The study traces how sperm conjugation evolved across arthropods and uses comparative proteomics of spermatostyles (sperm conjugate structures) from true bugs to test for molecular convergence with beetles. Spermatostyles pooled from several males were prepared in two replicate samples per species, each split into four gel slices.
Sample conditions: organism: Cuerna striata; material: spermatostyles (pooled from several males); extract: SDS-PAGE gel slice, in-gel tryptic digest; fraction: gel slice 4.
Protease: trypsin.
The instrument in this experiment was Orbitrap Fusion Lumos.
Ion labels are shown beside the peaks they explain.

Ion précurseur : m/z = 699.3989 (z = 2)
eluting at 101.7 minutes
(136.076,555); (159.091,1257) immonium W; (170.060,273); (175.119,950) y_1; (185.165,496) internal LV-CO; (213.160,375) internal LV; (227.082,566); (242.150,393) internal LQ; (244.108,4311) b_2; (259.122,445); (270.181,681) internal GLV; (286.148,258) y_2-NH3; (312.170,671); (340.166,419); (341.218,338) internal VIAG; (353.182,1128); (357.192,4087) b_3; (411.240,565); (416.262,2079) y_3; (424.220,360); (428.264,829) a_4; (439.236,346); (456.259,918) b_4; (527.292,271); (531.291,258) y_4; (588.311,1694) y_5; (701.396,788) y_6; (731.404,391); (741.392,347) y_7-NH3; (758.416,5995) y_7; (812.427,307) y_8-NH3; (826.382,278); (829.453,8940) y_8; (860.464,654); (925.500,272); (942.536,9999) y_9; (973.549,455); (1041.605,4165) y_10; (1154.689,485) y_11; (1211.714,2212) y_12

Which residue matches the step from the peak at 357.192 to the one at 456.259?
Between the peaks lies a gap of 99.067, matching valine (V), for which the residue mass is 99.068.

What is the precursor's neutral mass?
Taking the proton mass 1.00728 off the m/z and then multiplying by 2 gives 1396.783 Da.

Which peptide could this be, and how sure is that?
WGLVIAGIGDLQR
Chance of being right: 99%